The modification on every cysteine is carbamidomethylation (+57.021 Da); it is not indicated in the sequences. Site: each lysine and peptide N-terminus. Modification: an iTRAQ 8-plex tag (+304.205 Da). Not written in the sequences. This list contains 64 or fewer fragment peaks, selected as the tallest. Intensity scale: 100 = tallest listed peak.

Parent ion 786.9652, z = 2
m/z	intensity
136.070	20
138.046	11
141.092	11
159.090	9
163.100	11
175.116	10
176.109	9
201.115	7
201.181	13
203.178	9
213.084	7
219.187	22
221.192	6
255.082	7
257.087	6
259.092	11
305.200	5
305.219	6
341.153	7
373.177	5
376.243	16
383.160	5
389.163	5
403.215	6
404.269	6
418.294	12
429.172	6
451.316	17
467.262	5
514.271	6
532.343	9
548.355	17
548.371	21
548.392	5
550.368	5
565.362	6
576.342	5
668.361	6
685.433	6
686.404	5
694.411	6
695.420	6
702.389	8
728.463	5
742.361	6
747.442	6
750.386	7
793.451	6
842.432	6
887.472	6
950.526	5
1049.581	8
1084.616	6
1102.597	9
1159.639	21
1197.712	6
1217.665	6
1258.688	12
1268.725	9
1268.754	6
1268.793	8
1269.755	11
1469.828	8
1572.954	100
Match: ALNELVILPMR (confidence 75%)
Observed mass: 1571.916 Da
What each peak is: 175.12 = y1 +R; 403.22 = y3 +PM; 728.46 = y6 +VIL; 1084.62 = y9 +NEL; 1197.71 = y10 +L; 376.24 = b1 +A; 1572.95 = parent

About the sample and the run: The sample derives from Arachis hypogaea. Sample details: run type: fraction series; material: shell; extract: high-pH reversed-phase peptide fraction; itraq channels: mixed treatment conditions. The digest was prepared with trypsin. Data were collected on TripleTOF 5600.